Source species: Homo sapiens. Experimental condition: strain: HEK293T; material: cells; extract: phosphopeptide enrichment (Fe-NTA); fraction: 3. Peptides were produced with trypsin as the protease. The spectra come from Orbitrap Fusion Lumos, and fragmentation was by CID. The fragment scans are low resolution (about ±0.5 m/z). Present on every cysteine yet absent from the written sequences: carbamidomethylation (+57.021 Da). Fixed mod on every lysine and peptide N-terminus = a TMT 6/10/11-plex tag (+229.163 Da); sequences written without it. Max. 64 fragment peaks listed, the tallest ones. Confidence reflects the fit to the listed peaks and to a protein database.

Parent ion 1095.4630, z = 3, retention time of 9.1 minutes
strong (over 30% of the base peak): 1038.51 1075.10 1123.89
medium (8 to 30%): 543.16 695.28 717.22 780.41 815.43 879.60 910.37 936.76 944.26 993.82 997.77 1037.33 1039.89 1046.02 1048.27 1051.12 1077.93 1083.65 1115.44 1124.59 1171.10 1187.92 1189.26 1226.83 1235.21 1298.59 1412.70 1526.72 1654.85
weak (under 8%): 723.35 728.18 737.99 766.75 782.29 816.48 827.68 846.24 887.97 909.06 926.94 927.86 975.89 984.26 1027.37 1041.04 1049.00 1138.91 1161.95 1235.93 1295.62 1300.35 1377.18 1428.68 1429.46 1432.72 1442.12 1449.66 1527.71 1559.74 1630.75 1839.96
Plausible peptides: {"QSSYSQQPYNNQGQQQNMESSGS[Phospho]QGGR": "75%", "QSSYSQQPYNNQGQQQNMESS[Phospho]GSQGGR": "20%"}
The fragments leave the site open.
Protein match: TATA-binding protein-associated factor 2N (TAF15, Q92804)
Residues: 75-101
Protein's organism: Homo sapiens
Precursor neutral mass: 3283.367 Da
Ions assigned for the first candidate: 1038.51 (b7), 1123.89 (y20^2+), 815.43 (y8), 910.37 (b6), 1171.10 (b18^2+), 1115.44 (y20-NH3^2+ or y20-H2O^2+), 1412.70 (b10), 1654.85 (b12), 936.76 (y17^2+), 717.22 (y8-H3PO4), 1189.26 (y11), 993.82 (y18^2+), 1526.72 (b11), 1298.59 (b9), 1187.92 (y21^2+), 879.60 (y16^2+), 1226.83 (b19-H2O^2+), 695.28 (b4), 543.16 (y6-H3PO4), 1048.27 (b16^2+), 944.26 (y9), 782.29 (b5), 1295.62 (y23^2+), 728.18 (y7), 816.48 (y8 iso1), 766.75 (y15-H3PO4^2+), 1527.71 (b11 iso1), 887.97 (y17-H3PO4^2+), 1839.96 (b14), 723.35 (y13^2+), 846.24 (y9-H3PO4), 1161.95 (b18-H2O^2+), 1138.91 (y21-H3PO4^2+), 1630.75 (y15), 1449.66 (b24-H3PO4^2+), 1377.18 (y24^2+)